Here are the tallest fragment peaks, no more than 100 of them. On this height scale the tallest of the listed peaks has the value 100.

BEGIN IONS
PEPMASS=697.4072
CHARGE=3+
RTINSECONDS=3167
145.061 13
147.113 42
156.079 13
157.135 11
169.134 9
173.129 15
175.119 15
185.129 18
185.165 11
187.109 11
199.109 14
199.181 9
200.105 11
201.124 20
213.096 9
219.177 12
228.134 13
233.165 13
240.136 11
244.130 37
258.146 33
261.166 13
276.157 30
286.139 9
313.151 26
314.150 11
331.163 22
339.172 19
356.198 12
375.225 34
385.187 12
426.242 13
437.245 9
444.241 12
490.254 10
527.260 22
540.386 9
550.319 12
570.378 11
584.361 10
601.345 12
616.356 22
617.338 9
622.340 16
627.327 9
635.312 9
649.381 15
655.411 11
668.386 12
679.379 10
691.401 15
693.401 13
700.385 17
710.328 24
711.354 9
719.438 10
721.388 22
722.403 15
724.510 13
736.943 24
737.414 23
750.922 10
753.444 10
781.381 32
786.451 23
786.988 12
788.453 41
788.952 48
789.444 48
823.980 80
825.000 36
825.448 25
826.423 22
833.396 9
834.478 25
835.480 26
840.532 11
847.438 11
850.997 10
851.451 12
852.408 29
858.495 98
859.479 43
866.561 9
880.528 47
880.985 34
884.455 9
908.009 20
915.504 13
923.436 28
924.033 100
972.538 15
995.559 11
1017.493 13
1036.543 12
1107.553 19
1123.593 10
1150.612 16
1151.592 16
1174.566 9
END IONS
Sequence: SGVSLAALK(+14.02)K(+14.02)ALAAAGYDVEK [0.85]
Modified residues: methylation on K9 and methylation on K10
Monoisotopic mass: 2089.1783 Da
Mass error: +10.3 ppm
Measured neutral mass: 2089.200 Da
Labelled peaks: 145.061: b2, 147.113: y1, 157.135: int LA-CO, 173.129: int SL-CO, 185.129: int LA, 187.109: int VS, 200.105: int AAG, 201.124: int SL, 244.130: b3, 258.146: y2-H2O, 276.157: y2, 313.151: b4-H2O, 331.163: b4, 375.225: y3, 426.242: b5-H2O, 444.241: b5, 490.254: y4, 616.356: y18^3+, 635.312: y5-H2O, 649.381: y19^3+, 655.411: b14^2+, 668.386: y20^3+, 691.401: p-H2O^3+, 710.328: y6, 719.438: b16^2+, 781.381: y7, 788.453: y15^2+, 788.952: y15^2+ isotope, 823.980: y16^2+, 852.408: y8, 858.495: b18^2+, 880.528: y17^2+, 908.009: b19^2+, 915.504: y18-NH3^2+, 923.436: y9, 924.033: y18^2+, 972.538: b20^2+, 1036.543: y10, 1107.553: y11

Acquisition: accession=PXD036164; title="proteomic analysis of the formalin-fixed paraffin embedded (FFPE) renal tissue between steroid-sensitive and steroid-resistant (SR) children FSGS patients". Species: Homo sapiens. Digestion was done with trypsin. Peptides were fragmented with HCD and the spectra were recorded on Q Exactive HF.